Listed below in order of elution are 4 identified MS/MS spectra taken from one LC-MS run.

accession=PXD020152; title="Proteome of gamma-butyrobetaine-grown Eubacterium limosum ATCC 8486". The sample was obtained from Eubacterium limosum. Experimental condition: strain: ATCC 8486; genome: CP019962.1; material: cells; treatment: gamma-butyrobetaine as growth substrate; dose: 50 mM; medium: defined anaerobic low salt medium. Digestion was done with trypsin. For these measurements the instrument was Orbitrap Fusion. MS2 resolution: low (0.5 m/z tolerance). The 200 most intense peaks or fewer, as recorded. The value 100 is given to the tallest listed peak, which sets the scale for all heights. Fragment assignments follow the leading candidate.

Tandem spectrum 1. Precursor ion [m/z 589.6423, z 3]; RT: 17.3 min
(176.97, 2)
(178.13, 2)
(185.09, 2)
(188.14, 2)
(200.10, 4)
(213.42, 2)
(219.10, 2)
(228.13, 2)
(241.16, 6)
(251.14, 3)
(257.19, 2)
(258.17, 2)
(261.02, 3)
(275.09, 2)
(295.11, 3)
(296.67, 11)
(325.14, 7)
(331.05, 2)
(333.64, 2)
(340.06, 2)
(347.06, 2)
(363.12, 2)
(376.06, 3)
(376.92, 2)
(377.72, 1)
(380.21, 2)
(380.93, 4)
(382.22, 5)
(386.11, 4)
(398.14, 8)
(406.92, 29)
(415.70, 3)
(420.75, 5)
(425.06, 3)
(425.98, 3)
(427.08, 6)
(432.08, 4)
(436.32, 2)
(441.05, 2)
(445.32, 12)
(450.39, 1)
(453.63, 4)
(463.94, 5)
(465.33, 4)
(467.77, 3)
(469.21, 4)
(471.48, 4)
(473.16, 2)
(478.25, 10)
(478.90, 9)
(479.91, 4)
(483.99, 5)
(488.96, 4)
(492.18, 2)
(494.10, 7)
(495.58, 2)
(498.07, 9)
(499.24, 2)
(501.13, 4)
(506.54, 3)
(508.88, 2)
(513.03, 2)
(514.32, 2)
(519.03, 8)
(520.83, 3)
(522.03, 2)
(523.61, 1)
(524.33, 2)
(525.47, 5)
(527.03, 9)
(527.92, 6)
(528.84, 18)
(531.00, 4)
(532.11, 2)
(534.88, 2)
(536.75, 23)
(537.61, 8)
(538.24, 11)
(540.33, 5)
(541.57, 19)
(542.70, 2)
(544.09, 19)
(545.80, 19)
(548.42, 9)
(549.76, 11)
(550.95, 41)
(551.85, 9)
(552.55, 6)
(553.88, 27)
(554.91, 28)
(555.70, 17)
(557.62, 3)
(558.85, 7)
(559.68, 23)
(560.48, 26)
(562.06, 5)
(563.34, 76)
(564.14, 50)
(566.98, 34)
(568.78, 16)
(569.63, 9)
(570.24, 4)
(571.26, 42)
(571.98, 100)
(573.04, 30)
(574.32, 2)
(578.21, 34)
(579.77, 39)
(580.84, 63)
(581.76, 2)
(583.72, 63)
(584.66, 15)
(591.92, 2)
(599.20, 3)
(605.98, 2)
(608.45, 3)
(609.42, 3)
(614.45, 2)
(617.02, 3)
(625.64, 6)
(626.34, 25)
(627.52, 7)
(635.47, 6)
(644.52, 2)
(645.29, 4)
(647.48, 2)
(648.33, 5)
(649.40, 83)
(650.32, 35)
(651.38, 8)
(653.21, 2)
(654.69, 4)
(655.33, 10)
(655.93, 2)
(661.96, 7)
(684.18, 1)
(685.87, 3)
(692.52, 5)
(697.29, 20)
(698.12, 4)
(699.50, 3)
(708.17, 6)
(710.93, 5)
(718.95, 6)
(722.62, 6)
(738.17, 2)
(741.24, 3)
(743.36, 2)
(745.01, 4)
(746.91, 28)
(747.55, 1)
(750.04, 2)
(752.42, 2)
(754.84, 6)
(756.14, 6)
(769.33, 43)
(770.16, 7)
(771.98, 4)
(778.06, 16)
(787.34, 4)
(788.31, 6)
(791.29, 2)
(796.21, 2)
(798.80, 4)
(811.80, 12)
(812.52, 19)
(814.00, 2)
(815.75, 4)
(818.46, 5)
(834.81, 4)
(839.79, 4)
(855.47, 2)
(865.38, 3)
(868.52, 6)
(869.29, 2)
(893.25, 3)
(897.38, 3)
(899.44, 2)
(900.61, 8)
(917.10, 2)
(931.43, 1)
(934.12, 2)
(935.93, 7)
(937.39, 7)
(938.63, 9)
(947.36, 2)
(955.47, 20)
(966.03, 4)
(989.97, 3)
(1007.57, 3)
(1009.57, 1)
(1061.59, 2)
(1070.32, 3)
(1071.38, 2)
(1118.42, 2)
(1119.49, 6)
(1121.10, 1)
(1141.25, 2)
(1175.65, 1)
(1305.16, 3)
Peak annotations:
y2+	275.09
y4+	445.32
y5++	296.67
y6+	649.40
y7+	812.52
y7++	406.92
y11++	571.26
y15++	778.06
b6+	626.34
b9+	868.52
b10+	955.47
b10++	478.25
b11++	559.68
b15++	746.91
b11-H2O++	550.95
b7+ or b14++	697.29
p-H2O+++	583.72
b6+ M+1	627.52
y6+ M+1	650.32
ID: LVGDLQAGNSYGFAVQK
Conf.: 99%
Competing matches: none
Precursor error: +2.9 ppm
Backbone bonds with an ion: 8 of 16
Organism: Eubacterium limosum
Neutral mass: 1765.905 Da

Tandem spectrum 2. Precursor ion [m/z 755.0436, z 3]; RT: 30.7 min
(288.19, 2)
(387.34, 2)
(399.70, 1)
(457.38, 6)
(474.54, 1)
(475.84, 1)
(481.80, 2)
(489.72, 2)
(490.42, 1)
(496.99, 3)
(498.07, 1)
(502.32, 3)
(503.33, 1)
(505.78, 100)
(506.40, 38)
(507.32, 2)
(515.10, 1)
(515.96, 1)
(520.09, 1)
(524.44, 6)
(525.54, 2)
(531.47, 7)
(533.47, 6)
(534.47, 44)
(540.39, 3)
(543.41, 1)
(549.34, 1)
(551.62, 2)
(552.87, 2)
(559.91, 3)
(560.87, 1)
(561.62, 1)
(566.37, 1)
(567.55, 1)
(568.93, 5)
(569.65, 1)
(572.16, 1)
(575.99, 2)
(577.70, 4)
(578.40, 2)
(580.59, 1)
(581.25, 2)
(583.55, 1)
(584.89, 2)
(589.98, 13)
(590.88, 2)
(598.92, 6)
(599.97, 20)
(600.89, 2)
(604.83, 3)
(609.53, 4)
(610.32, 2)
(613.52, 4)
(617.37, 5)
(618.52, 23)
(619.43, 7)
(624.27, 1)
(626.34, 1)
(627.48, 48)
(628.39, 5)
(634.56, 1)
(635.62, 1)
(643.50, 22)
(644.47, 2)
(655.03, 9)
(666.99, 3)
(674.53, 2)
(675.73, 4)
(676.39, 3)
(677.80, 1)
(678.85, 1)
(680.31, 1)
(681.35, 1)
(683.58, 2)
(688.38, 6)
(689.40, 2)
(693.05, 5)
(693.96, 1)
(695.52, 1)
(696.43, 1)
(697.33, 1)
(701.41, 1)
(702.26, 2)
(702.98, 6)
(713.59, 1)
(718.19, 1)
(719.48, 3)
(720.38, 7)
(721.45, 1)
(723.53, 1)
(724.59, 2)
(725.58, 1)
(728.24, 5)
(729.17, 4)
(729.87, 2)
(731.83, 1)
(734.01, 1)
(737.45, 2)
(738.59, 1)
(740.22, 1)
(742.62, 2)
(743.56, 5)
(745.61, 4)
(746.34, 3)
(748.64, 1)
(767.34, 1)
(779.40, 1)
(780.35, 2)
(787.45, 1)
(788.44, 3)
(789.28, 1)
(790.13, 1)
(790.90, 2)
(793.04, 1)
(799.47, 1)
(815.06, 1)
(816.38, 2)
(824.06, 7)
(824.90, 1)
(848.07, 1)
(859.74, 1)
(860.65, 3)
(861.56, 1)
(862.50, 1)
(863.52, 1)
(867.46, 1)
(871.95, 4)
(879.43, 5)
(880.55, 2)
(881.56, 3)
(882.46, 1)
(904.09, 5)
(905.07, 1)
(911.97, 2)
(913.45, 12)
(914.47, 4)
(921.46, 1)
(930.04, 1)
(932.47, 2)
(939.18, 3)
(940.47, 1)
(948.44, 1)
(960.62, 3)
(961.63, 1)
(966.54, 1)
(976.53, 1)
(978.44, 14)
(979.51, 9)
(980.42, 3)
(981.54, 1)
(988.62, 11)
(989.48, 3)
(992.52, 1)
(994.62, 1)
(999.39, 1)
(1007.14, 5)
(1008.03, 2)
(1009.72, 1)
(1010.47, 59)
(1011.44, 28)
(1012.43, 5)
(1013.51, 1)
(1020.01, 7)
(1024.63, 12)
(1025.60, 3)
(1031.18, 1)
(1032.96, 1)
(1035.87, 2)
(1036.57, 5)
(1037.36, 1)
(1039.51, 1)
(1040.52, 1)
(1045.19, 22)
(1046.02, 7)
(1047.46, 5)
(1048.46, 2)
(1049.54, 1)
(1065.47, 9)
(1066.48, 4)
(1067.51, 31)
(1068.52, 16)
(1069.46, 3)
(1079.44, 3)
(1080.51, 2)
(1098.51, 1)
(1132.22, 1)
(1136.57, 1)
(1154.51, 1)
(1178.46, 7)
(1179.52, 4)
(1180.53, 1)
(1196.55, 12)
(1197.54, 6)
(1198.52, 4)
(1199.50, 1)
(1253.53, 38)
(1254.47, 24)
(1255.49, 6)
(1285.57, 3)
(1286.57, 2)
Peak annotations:
y2+	288.19
y4+	502.32
y5+	617.37
y6+	688.38
y8+	913.45
y9+	1010.47
y9++	505.78
y10+	1067.51
y10++	534.47
y11++	599.97
y12+	1285.57
y12++	643.50
y19+++	655.03
b8+	780.35
b9+	879.43
b10+	978.44
b11+	1065.47
b12+	1196.55
b13+	1253.53
b13++	627.48
b14++	675.73
b20++	988.62
b21++	1045.19
b11-H2O+	1047.46
b12-H2O++	589.98
b13-H2O++	618.52
y4+ M+1	503.33
y6+ M+1	689.40
b9+ M+1	880.55
y8+ M+1	914.47
b10+ M+1	979.51
y9+ M+1	1011.44
b11+ M+1	1066.48
y10+ M+1	1068.52
b12+ M+1	1197.54
b13+ M+1	1254.47
y12+ M+1	1286.57
ID: DANGAHITVVSMGPPQADDVLR
Conf.: 99%
Competing matches: none
Precursor error: +1.2 ppm
Backbone bonds with an ion: 13 of 21
Organism: Eubacterium limosum
Neutral mass: 2262.109 Da

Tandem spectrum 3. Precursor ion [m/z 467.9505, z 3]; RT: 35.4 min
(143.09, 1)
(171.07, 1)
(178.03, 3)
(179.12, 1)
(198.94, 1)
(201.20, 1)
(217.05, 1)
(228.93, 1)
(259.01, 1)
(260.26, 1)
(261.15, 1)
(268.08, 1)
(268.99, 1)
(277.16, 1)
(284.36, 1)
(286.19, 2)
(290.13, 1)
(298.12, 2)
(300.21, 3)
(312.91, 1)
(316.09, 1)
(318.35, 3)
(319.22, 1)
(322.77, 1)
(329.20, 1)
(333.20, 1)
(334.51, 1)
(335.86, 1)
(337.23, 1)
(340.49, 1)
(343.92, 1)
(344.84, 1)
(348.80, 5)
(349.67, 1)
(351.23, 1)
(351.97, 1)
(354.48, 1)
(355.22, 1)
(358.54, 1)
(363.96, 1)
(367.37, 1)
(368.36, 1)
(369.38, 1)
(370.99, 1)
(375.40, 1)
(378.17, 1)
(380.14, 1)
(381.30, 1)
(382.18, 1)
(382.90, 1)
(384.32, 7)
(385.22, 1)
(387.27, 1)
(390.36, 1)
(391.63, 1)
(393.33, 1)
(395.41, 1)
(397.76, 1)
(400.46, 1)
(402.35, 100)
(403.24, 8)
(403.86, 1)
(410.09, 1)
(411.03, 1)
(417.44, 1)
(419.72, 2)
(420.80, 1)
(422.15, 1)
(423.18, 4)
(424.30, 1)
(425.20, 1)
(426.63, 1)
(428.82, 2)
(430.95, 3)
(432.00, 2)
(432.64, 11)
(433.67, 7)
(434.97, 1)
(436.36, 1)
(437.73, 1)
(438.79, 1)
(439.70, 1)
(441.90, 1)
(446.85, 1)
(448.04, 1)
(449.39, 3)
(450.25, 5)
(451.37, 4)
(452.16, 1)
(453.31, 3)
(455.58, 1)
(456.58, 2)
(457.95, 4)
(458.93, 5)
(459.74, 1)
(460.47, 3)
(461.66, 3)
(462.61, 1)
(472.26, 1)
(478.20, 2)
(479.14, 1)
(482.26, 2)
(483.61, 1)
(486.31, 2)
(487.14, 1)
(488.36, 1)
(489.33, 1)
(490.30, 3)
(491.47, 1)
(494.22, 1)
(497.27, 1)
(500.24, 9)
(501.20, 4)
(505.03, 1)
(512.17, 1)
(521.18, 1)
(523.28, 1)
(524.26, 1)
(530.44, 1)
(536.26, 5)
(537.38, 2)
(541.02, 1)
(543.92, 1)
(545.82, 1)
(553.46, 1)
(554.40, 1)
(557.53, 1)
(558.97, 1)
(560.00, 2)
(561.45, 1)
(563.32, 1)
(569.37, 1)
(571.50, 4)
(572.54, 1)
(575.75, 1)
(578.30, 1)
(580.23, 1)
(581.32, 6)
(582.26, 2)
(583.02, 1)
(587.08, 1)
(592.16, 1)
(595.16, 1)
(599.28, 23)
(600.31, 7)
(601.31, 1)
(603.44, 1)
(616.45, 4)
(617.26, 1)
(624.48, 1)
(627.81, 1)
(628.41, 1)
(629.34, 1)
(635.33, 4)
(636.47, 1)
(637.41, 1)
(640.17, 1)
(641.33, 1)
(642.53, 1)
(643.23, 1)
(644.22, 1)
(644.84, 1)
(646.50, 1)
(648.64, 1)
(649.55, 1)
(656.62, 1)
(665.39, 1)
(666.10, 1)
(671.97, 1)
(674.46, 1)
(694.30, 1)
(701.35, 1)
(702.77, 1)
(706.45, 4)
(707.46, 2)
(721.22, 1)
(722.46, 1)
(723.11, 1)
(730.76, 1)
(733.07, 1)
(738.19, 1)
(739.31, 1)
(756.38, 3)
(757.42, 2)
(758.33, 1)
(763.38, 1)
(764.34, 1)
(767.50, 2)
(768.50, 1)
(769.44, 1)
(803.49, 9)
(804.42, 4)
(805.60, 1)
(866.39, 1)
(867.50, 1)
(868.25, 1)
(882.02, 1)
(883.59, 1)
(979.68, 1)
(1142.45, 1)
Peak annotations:
y3+	423.18
y4+	536.26
y5+	635.33
y5++	318.35
y6+	706.45
y7+	803.49
y7++	402.35
y10++	560.00
y11++	616.45
b5+	500.24
b6+	599.28
b6++	300.21
b7++	348.80
b8+	767.50
b8++	384.32
b10++	490.30
b6-H2O+	581.32
y3+ M+1	424.30
b5+ M+1	501.20
y4+ M+1	537.38
b6-H2O+ M+1	582.26
b6+ M+1	600.31
y5+ M+1	636.47
y6+ M+1	707.46
b8+ M+1	768.50
y7+ M+1	804.42
ID: LGISEVPAVLYIK
Conf.: 99%
Competing matches: none
Precursor error: +1.3 ppm
Backbone bonds with an ion: 8 of 12
Neutral mass: 1400.830 Da

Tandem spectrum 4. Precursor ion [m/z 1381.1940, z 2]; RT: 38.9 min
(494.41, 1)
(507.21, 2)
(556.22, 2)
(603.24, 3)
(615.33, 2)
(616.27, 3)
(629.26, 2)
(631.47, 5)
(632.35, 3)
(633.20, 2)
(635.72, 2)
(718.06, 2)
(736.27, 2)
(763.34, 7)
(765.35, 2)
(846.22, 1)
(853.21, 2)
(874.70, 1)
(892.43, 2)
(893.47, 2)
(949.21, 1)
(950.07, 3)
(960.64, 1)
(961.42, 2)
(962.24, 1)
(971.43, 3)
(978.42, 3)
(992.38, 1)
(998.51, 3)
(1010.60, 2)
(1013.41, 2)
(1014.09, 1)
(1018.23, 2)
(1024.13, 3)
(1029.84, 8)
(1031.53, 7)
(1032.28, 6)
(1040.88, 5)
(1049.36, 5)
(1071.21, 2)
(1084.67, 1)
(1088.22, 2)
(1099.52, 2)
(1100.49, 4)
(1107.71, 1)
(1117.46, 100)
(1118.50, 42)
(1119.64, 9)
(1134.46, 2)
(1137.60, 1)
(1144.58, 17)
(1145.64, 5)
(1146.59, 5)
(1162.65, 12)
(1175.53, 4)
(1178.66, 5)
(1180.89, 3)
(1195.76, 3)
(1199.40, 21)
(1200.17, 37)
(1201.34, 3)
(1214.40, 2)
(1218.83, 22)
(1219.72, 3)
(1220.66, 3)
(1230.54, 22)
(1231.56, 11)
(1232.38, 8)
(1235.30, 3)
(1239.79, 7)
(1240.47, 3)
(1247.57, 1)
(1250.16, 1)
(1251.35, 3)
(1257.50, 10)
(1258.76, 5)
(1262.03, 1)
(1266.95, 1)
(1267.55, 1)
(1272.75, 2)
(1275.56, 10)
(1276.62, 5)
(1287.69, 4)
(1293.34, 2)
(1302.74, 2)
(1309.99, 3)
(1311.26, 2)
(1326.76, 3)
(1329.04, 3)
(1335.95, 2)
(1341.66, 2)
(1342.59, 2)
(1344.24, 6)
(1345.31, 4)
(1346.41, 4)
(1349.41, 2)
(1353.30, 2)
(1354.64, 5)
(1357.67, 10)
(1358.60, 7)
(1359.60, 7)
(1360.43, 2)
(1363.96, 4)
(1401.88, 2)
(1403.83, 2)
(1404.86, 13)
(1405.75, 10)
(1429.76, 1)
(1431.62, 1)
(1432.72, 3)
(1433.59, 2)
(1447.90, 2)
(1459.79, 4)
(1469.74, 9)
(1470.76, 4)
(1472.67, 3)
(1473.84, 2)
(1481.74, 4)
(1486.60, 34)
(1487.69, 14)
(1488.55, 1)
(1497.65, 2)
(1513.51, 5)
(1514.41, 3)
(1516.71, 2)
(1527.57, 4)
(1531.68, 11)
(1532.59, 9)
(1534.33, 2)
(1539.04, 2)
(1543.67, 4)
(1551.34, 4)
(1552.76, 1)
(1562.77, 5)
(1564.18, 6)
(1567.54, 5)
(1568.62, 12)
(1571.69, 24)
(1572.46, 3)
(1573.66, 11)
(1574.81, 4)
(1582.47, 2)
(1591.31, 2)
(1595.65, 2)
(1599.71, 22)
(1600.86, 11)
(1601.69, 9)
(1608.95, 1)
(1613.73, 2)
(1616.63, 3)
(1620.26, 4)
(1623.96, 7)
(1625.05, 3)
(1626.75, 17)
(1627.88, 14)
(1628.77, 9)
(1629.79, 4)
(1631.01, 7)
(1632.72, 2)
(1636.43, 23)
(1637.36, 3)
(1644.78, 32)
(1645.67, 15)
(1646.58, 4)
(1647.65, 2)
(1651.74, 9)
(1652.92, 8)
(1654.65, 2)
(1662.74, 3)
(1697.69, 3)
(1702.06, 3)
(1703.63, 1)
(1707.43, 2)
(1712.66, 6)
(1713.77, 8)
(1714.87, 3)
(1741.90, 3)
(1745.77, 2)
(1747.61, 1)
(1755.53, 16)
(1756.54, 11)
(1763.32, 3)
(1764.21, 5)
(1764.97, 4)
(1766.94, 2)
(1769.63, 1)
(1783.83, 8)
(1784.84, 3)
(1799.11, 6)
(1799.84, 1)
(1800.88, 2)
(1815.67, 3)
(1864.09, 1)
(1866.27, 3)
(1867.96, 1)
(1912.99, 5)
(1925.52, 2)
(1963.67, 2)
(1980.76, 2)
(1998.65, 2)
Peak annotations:
y4+	507.21
y6+	763.34
y9+	1117.46
y10+	1230.54
y12+	1486.60
y13+	1599.71
y15+	1783.83
y16+	1912.99
b6+	736.27
b8+	978.42
b9+	1049.36
b10+	1162.65
b11+	1275.56
b13+	1531.68
b14+	1644.78
b15+	1741.90
y9-NH3+	1100.49
y12-NH3+	1469.74
b5-H2O+	603.24
b10-H2O+	1144.58
b11-H2O+	1257.50
b14-H2O+	1626.75
y9+ M+1	1118.50
b10-H2O+ M+1	1145.64
y10+ M+1	1231.56
b11+ M+1	1276.62
y12-NH3+ M+1	1470.76
y12+ M+1	1487.69
b13+ M+1	1532.59
y13+ M+1	1600.86
b14-H2O+ M+1	1627.88
b14+ M+1	1645.67
y15+ M+1	1784.84
ID: EIYNTDLEALIQQLPQEQQGQFR
Conf.: 90%
Competing matches: none
Precursor error: +0.6 ppm
Backbone bonds with an ion: 11 of 22
Organism: Eubacterium limosum
Neutral mass: 2760.373 Da